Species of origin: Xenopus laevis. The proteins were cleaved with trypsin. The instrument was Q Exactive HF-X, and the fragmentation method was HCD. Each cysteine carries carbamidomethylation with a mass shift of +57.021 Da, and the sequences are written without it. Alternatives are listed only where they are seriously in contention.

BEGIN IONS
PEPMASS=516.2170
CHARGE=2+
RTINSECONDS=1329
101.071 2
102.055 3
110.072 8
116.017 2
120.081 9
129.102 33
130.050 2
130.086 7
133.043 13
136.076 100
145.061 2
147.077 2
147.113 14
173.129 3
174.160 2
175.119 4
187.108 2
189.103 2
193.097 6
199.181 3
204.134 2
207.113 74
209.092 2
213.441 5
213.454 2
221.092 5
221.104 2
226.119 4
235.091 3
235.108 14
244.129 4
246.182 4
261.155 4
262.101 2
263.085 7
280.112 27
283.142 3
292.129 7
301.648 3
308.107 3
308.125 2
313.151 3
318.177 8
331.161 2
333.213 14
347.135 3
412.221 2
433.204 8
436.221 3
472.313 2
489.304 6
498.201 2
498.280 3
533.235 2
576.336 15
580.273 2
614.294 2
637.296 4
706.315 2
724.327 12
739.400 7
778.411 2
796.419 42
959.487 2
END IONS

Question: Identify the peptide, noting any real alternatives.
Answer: CFSGFDGNK
Confidence: 99%

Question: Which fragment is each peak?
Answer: Imm-F at 120.08, y1-H2O at 129.10, y1-NH3 at 130.09, a1 at 133.04, y1 at 147.11, y2-NH3 at 244.13, y2 at 261.16, a2 at 280.11, b2 at 308.11, y3 at 318.18, y4 at 433.20, y5 at 580.27, y6 at 637.30, y7-H2O at 706.32, y7 at 724.33
Probable co-eluting peptide: AYGYSGVSVK (2+), giving b2 at 235.11, y2 at 246.18, b3 at 292.13, y3 at 333.21, y5 at 489.30, y6 at 576.34, y7 at 739.40, y8 at 796.42, y9 at 959.49